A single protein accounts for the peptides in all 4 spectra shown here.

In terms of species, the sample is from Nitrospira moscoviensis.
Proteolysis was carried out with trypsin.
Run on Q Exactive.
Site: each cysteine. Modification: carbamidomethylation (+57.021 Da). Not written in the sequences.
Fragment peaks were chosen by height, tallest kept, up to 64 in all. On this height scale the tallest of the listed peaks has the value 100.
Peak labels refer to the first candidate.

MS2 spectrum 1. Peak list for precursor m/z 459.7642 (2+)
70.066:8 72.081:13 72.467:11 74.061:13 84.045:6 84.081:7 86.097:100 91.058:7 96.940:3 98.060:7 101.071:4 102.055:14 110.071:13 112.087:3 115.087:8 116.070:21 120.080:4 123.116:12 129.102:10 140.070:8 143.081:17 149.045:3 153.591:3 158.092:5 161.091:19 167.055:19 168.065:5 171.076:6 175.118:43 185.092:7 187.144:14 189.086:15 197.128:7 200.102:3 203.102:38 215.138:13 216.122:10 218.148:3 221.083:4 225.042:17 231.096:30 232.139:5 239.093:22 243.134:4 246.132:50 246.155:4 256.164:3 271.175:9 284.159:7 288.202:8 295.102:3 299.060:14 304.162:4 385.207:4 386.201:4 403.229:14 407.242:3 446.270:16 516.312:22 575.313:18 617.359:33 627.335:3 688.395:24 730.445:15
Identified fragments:
Imm-L/I: 86.097
y1: 175.118
y5: 617.359
a2: 161.091
y6: 730.445
b2: 189.086
y3: 403.229
Imm-E: 102.055
Imm-V: 72.081
Imm-T: 74.061
b3-H2O: 284.159
Imm-E-H2O: 84.045
b2-H2O: 171.076
y1-NH3: 158.092
b4-H2O: 385.207
y3-NH3: 386.201
y2: 304.162
y7-H2O^2: 407.242
Imm-R-NH3: 112.087
Shortlist:
1) STLTIVER (prob. 0.99)

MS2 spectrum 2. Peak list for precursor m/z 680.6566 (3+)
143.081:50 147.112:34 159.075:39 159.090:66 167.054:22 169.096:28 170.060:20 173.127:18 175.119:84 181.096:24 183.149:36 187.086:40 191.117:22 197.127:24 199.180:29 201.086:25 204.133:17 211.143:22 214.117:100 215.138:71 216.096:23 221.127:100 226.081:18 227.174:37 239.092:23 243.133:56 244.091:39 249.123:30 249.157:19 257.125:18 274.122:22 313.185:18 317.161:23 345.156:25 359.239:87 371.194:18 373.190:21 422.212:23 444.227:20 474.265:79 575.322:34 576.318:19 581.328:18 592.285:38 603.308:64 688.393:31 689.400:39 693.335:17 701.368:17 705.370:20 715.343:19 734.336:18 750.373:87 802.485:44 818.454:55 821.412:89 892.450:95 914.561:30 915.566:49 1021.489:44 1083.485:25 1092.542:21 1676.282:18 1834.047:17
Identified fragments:
y8: 892.450
y7: 821.412
y3: 359.239
y6: 750.373
y1: 175.119
y4: 474.265
a2: 215.138
y5: 603.308
b2: 243.133
y9: 1021.489
internal SAG: 216.096
b8-H2O: 715.343
internal GAQ: 257.125
Shortlist:
1) IESAGFGAQSAEAAFEDAIR (prob. 0.99)
Probable co-eluting peptide: AAAMVLIITGNVGK (2+, m/z 679.39): b2 143.081, y1 147.112, y2 204.133, b3 214.117, b4 345.156, b5 444.227, y7 688.393, y9 914.561

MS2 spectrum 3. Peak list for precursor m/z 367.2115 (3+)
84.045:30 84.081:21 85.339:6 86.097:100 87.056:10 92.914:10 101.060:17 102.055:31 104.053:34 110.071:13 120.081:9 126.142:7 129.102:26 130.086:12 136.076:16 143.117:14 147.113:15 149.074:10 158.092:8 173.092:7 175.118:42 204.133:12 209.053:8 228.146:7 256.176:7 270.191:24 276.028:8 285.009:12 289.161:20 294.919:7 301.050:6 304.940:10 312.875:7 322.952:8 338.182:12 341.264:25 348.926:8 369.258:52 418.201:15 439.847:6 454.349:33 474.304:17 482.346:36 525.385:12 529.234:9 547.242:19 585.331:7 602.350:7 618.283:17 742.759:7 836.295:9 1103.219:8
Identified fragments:
Imm-L/I: 86.097
b3: 369.258
y1: 175.118
b4: 482.346
a4: 454.349
Imm-E: 102.055
Imm-E-H2O: 84.045
a3: 341.264
b2: 270.191
y2: 289.161
y4: 547.242
y5: 618.283
y3: 418.201
Imm-N: 87.056
y4-H2O: 529.234
y1-NH3: 158.092
Shortlist:
1) RLVLAEENR (prob. 0.99)

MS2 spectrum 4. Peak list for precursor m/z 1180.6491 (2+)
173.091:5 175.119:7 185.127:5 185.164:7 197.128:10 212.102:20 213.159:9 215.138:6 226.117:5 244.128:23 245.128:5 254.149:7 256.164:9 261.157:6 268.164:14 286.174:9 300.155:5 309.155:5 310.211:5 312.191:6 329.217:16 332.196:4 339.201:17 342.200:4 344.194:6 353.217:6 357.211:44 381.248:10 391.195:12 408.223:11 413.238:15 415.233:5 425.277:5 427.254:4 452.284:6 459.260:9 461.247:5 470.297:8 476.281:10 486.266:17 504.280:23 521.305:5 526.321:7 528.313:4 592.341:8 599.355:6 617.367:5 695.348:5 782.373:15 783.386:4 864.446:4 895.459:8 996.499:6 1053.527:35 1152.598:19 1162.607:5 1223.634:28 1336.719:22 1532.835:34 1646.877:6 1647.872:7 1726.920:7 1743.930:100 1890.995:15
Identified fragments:
y17: 1743.930
b4: 357.211
y10: 1053.527
y15: 1532.835
y12: 1223.634
internal TAA: 244.128
y13: 1336.719
internal PN: 212.102
y11: 1152.598
b4-H2O: 339.201
a4: 329.217
y18: 1890.995
y7: 782.373
b3-H2O: 268.164
internal PNPV: 408.223
internal PVLA: 381.248
b2-H2O: 197.128
b3: 286.174
internal AAL: 256.164
internal PNPVLA: 592.341
b5: 470.297
y8: 895.459
y17-NH3: 1726.920
y16+i: 1647.872
y1: 175.119
internal LF: 261.157
y16: 1646.877
b5-H2O: 452.284
y9: 996.499
b2: 215.138
b6-H2O: 599.355
internal FP: 245.128
internal AL: 185.127
internal PNP: 309.155
internal PVL: 310.211
internal PNPVL: 521.305
b6: 617.367
y4: 461.247
internal TA: 173.091
y6: 695.348
internal TAA-H2O: 226.117
internal ALF: 332.196
Shortlist:
1) ITAALFPNPVLAVGTISSFTQGR (prob. 0.99)
Probable co-eluting peptide: LVEAIIKPFKLDEVKDALLEIGIQGMTVTEVK (3+, m/z 1180.67): b2 213.159, b3 342.200, b4 413.238, b5 526.321, y8 864.446, y11 1162.607

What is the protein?
Putative Outer membrane protein TolC (NITMOv2_2412, A0A0K2GDZ7).

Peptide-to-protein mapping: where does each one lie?
ITAALFPNPVLAVGTISSFTQGR (83-105), IESAGFGAQSAEAAFEDAIR (131-150), RLVLAEENR (169-177), STLTIVER (385-392).

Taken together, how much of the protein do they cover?
Of the 442 residues in the protein, the peptides cover 60, or 14%.